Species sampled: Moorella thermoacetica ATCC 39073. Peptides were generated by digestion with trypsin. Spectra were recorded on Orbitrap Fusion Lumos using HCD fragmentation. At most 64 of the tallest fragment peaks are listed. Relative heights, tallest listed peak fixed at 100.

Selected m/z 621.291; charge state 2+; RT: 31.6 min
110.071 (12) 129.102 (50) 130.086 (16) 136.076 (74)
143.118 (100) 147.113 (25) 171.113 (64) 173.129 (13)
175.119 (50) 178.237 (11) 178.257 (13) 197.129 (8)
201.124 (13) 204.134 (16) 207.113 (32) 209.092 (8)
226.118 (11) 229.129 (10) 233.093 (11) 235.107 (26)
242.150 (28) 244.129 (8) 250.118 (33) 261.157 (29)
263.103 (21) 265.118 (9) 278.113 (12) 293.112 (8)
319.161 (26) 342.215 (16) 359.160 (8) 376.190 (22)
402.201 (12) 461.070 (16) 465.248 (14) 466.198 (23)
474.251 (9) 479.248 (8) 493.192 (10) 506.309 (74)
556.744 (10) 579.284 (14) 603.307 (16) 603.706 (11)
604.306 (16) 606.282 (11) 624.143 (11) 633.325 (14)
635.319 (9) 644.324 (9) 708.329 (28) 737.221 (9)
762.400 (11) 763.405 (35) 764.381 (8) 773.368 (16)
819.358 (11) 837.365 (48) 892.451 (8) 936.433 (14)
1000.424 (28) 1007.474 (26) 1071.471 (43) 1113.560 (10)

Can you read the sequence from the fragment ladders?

A neutral mass of 1240.567 Da follows from the precursor at m/z 621.291 with charge 2+.

In the y series, reading runs from the C-terminus and begins at water plus a proton (19.018):
y1 147.113: +128.095 = K
y2 204.134: +57.021 = G
y3 319.161: +115.027 = maybe D
y4 466.198: +147.037 = M(+15.99)
y5 579.284: +113.086 = L/I
y6 708.329: +129.045 = E
y7 837.365: +129.036 = E
y8 1000.424: +163.059 = Y
y9 1071.471: +71.047 = A
Remaining mass between the last y ion and MH+: 170.10 = maybe A + V, or G + L/I; order not shown

The b series is read from the N-terminus and starts from a proton (1.007):
b2 171.113: +170.106 = maybe A + V, or G + L/I; order not shown
b3 242.150: +71.037 = A

Partial sequence: {170.106}AYEELM[Oxidation]{115.027}GK. L = Leu or Ile.

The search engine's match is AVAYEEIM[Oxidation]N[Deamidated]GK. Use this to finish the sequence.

AV weighs 170.106, for the gap of 170.106.
N[Deamidated] weighs 115.027, for the gap of 115.027.
Whole peptide: calculated 1240.565 Da, measured 1240.567.

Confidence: 0.99
Peak assignments:
y1-H2O: 129.102
y1-NH3: 130.086
immonium Y: 136.076
a2: 143.118
y1: 147.113
b2: 171.113
y2: 204.134
internal AY-CO: 207.113
internal AY: 235.107
b3: 242.150
internal YE-CO: 265.118
internal YE: 293.112
y3: 319.161
y4-CH4SO: 402.201
y4: 466.198
internal AYEE: 493.192
y5: 579.284
y6-CH4SO: 644.324
y6: 708.329
y7-CH4SO: 773.368
y7-H2O: 819.358
y7: 837.365
y8-CH4SO: 936.433
y8: 1000.424
y9-CH4SO: 1007.474
y9: 1071.471